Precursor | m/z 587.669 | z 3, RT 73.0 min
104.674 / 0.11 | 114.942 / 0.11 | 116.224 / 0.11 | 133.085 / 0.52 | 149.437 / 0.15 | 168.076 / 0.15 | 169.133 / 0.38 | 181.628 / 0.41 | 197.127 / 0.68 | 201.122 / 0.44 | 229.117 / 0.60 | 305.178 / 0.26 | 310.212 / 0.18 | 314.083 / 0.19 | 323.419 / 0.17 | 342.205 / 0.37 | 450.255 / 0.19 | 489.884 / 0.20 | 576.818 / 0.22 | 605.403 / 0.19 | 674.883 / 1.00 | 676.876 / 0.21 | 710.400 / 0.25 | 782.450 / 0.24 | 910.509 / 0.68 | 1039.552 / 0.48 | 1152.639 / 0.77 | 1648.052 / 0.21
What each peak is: y3 +ASK = 305.178; y7 = 782.450; y9 +GA = 910.509; y10 +E = 1039.552; y11 +L = 1152.639; y11++ = 576.818; y13++ +PV = 674.883; y14++ +A = 710.400; b2 +ID = 229.117; b3 +I = 342.205; a2 = 201.122; int PV-CO = 169.133; int PV = 197.127; int PVL = 310.212
Candidate sequences:
#1 IDIAPVLEGAVQHIASK - 0.99
Theoretical neutral mass: 1759.9832 Da | Intensity explained: 69% | Cleavages seen: 8 of 16 | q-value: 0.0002 | Measured neutral mass: 1759.985 Da | Residues whose order the peaks leave open: I1-D2, P5-V6, G9-A10, V11-I14, A15-K17

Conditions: The sample under study is from Arabidopsis thaliana. Recorded for this sample: material: seedlings; time: 1 week old; genotype: gyf-1 complemented with pGYF1-GYF1-GFP; treatment: GFP-Trap pull-down; extract: GFP-Trap immunoprecipitate, on-bead digest. Enzyme used for proteolysis: trypsin. Fragmentation was carried out by HCD, with Orbitrap Eclipse as the instrument.